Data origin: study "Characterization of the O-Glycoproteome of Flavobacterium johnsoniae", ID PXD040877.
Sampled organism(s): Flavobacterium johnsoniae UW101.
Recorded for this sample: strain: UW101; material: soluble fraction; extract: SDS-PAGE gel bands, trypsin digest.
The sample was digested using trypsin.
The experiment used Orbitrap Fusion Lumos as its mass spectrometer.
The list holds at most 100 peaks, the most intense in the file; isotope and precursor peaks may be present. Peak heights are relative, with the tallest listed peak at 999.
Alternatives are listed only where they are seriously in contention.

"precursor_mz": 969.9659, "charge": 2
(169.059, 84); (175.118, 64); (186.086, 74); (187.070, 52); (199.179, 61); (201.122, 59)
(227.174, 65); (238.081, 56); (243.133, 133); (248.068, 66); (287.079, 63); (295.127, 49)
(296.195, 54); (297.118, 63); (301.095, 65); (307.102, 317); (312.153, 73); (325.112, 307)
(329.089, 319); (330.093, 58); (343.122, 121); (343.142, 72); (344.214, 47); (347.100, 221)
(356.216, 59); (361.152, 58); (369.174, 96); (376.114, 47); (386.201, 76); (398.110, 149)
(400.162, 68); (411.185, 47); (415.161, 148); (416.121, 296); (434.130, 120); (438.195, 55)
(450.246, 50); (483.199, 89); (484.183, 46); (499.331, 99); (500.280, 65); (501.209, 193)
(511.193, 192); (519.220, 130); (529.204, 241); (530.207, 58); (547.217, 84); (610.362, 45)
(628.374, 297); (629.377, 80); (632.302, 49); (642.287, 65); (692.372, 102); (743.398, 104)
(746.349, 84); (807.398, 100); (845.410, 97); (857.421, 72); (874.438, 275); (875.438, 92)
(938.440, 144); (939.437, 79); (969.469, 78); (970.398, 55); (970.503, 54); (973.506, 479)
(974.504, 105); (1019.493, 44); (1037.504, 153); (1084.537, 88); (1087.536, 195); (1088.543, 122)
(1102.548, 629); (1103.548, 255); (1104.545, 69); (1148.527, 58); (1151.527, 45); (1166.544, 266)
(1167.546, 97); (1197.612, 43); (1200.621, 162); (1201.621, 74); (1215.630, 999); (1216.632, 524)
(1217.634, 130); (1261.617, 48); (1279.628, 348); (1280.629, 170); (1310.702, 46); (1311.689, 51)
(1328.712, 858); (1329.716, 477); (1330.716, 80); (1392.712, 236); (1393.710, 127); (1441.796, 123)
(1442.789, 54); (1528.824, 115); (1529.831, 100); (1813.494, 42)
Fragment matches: 450.246 [y3 +M[Oxidation]RK]; 692.372 [y5 +EI]; 807.398 [y6 +D]; 938.440 [y7 +M]; 1037.504 [y8 +V]; 1166.544 [y9 +E]; 1279.628 [y10 +L]; 1392.712 [y11 +I]; 187.070 [b2 +EG]; 347.100 [b3 +C[Carbamidomethyl]]; 434.130 [b4 +S]; 547.217 [b5 +I]; 499.331 [y4-CH4SO]; 628.374 [y5-CH4SO]; 743.398 [y6-CH4SO]; 874.438 [y7-CH4SO]; 973.506 [y8-CH4SO]; 1019.493 [y8-H2O]; 1102.548 [y9-CH4SO]; 1148.527 [y9-H2O]; 1215.630 [y10-CH4SO]; 1261.617 [y10-H2O]; 1328.712 [y11-CH4SO]; 1441.796 [y12-CH4SO]; 1528.824 [y13-CH4SO]; 169.059 [b2-H2O]; 329.089 [b3-H2O]; 416.121 [b4-H2O]; 529.204 [b5-H2O]; 642.287 [b6-H2O]; 519.220 [a5]; 343.142 [int(C[Carbamidomethyl]SI-H2O)]; 356.216 [int(ILE)]; 361.152 [int(C[Carbamidomethyl]SI)]; 376.114 [int(MDE)]; 330.093 [b3-H2O M+1]; 530.207 [b5-H2O M+1]; 629.377 [y5-CH4SO M+1]; 875.438 [y7-CH4SO M+1]; 939.437 [y7 M+1]; 974.504 [y8-CH4SO M+1]; 1103.548 [y9-CH4SO M+1]; 1104.545 [y9-CH4SO M+2]; 1167.546 [y9 M+1]; 1216.632 [y10-CH4SO M+1]; 1217.634 [y10-CH4SO M+2]; 1280.629 [y10 M+1]; 1329.716 [y11-CH4SO M+1]; 1330.716 [y11-CH4SO M+2]; 1393.710 [y11 M+1]; 1442.789 [y12-CH4SO M+1]; 1529.831 [y13-CH4SO M+1]
Possible sequences:
* EGC[Carbamidomethyl]SIILEVMDEIM[Oxidation]RK	confident, 99%
Modified residues: carbamidomethylation on C3 and oxidation on M14; Intensity explained: 69%; Backbone bonds with an ion: 11 of 15; Measured neutral mass: 1937.917 Da; Stretches of unproven order: E1-G2, E12-I13, M14-K16